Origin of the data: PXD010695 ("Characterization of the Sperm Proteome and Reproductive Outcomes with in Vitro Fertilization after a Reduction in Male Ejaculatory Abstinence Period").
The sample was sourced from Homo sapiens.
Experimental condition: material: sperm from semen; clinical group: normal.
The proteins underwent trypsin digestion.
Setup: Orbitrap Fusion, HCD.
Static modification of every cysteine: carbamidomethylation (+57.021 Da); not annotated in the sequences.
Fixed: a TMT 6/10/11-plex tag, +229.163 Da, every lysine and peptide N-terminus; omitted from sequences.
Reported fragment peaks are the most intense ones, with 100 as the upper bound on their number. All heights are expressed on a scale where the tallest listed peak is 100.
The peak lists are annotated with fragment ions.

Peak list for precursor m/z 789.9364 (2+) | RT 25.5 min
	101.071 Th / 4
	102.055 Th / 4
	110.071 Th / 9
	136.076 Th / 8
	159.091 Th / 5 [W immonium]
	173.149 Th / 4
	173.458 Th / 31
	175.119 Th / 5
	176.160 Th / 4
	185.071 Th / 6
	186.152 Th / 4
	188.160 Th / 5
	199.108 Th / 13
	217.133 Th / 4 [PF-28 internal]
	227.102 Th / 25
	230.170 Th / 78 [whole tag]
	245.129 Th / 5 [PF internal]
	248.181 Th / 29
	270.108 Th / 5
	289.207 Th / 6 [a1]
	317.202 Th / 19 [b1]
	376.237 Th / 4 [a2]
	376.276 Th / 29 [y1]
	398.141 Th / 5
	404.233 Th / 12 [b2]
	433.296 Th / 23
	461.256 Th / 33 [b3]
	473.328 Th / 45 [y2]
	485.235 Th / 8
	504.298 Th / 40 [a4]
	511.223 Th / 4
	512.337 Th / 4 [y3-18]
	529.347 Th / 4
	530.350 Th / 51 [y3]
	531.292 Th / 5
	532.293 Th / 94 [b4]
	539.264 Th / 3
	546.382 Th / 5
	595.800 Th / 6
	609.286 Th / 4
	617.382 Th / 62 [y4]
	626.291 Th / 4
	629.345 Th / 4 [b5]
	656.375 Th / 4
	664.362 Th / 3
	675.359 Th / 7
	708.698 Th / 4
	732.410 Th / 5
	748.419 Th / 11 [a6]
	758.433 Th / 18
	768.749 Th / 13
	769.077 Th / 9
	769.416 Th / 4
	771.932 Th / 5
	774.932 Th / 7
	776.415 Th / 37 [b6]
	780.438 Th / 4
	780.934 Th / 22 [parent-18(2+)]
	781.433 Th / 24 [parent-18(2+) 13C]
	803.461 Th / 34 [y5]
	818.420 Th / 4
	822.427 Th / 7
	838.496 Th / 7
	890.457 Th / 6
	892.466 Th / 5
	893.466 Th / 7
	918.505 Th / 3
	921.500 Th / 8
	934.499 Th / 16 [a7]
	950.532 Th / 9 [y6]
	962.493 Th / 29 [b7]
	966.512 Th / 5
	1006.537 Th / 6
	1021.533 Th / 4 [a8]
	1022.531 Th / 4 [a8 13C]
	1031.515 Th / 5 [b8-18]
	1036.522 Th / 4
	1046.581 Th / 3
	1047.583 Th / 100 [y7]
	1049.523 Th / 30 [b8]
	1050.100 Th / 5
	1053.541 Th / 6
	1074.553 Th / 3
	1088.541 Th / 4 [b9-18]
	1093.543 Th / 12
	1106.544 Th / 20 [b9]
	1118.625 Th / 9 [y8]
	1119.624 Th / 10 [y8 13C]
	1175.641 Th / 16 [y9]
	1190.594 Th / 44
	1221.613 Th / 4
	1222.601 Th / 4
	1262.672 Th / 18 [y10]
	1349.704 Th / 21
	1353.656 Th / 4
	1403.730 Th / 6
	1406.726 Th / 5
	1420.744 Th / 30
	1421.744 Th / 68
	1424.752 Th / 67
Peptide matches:
1. SSGAPFWSGPK (almost certain)
PTMs: only the fixed ones | Calculated mass: 1577.8608 Da | Bond coverage: 10 of 10 | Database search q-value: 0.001 | Protein match: Ubiquitin-like modifier-activating enzyme 1 (UBA1, P22314) | Protein positions: 736-746 | Taxon: Homo sapiens | Observed mass: 1577.858 Da | Stretches of unproven order: none